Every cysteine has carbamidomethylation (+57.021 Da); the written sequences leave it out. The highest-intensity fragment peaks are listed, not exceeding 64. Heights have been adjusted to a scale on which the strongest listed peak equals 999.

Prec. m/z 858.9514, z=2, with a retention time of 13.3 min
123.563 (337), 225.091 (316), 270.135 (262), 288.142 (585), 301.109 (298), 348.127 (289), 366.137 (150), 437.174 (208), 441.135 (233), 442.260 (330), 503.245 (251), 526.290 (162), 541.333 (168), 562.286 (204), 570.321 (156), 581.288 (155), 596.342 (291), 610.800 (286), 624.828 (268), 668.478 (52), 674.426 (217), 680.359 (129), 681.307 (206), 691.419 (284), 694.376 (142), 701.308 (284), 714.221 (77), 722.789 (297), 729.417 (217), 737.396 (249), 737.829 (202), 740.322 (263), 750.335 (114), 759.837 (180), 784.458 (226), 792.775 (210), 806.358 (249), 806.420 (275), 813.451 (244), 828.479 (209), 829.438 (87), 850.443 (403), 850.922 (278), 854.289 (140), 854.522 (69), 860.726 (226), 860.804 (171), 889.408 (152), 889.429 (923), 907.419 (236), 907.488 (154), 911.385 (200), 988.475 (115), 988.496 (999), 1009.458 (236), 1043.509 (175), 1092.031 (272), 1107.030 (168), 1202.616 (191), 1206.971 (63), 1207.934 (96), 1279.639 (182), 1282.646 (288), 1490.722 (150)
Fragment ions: 889.43 [y_9] | 988.50 [y_10 +V] | 1202.62 [y_12 +TL] | 729.42 [b_7] | 828.48 [b_8 +V] | 850.44 [p-NH3²⁺]
Rank 1: STVINTLVGDVEPTSGK
Match confidence: uncertain
Observed mass: 1715.888 Da

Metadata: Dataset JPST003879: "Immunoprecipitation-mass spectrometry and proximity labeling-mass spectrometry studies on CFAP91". Organism(s): Mus musculus. Cleaved with trypsin.